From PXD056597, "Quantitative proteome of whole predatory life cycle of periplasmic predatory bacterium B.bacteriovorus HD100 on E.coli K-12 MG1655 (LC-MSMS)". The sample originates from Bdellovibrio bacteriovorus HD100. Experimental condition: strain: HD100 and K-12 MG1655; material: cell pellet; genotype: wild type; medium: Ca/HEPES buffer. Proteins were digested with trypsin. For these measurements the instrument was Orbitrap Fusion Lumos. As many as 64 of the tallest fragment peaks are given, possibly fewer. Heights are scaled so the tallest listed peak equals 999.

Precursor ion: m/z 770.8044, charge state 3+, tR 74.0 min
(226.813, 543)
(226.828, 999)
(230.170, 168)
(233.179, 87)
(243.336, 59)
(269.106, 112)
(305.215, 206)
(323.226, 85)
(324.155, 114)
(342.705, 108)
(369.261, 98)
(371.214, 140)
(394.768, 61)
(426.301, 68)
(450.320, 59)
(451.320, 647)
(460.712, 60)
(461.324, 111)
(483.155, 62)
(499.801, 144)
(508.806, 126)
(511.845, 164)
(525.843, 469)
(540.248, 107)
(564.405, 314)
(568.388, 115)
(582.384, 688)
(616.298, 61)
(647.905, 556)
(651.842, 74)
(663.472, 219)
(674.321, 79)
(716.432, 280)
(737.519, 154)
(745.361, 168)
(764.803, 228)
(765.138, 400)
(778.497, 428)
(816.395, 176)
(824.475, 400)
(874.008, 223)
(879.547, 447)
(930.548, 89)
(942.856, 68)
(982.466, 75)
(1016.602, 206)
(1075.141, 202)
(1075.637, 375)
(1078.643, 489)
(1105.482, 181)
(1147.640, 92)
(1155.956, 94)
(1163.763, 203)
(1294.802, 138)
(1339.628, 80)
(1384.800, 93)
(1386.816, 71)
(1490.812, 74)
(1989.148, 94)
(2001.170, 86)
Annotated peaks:
y1: 451.32
y2: 564.41
y3: 663.47
y4: 778.50
y5: 879.55
y6: 1016.60
y6²⁺: 508.81
y7: 1147.64
b1: 737.52
b1²⁺: 369.26
b3²⁺: 461.32
b4²⁺: 525.84
b5: 1163.76
b5²⁺: 582.38
b6: 1294.80
b6²⁺: 647.91
b7²⁺: 716.43
b9²⁺: 824.48
b10²⁺: 874.01
b11²⁺: 930.55
y6-H2O²⁺: 499.80
parent-H2O³⁺: 764.80
internal MH: 269.11
tag ion: 305.22
parent-H2O³⁺ M+1: 765.14
Suggested sequence: (tmtpro)-K(tmtpro)IAEIMHTDVLK(tmtpro) (0.99)
Modified residues: a TMTpro tag on the N-terminus, a TMTpro tag on K1 and a TMTpro tag on K12 | Chemical formula: C86[13C]21H183N19[15N]6O27S | Precursor error: -2.1 ppm | Matched intensity: 56% | Bond coverage: 10 of 11 | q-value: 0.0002 | From protein: Magnesium transporter MgtE (mgtE, Q6MK67) | Protein positions: 183-194 | Species: Bdellovibrio bacteriovorus | Precursor neutral mass: 2309.391 Da | Order taken from the database: I2-A3